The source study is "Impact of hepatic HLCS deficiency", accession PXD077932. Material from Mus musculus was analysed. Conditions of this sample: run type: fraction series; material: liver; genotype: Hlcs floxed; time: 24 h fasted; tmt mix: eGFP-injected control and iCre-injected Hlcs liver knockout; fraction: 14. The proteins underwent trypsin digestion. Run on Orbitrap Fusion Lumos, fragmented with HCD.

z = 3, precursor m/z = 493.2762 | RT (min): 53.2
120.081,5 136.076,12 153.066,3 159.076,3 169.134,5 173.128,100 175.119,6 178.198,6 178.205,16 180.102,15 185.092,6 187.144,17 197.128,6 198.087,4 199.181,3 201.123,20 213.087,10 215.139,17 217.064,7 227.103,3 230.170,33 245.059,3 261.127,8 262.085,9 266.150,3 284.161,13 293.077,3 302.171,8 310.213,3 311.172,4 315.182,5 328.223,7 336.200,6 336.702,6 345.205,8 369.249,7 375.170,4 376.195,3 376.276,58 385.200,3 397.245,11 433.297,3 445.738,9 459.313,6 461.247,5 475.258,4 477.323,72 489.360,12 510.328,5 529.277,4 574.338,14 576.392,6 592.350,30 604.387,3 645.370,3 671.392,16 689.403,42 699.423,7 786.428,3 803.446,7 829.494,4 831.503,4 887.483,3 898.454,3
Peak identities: 173.128 [a2], 185.092 [int. PD-CO], 187.144 [int. LT-CO], 197.128 [int. LT-H2O], 201.123 [b2], 213.087 [int. PD], 215.139 [int. LT], 230.170 [tag ion], 261.127 [int. LM(ox)], 262.085 [int. M(ox)N], 284.161 [b3-H2O], 302.171 [b3], 310.213 [int. LTL-H2O], 328.223 [int. LTL], 336.200 [y4-H2O++], 345.205 [y4++], 375.170 [int. LM(ox)N], 376.276 [y1], 397.245 [b4-H2O], 459.313 [y2-H2O], 475.258 [int. TLLM(ox)], 477.323 [y2], 510.328 [b5-H2O], 574.338 [y3-H2O], 592.350 [y3], 671.392 [y4-H2O], 689.403 [y4], 803.446 [y5]
Peptide candidates:
  SLTLLM(ox)NPDTK(tmt), confident
Modified residues: oxidation on M6 and a TMT 6/10/11-plex tag on K11; Chemical formula: C61[13C]4H113N14[15N]O21S; Calculated monoisotopic mass: 1476.8061 Da; Share of listed intensity explained: 73%; Bonds covered: 7 of 10; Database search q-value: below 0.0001; Source protein: Ceruloplasmin (Cp, Q61147); Taxon: Mus musculus; Order not fixed by the main ion series: S1-L2, L4-M6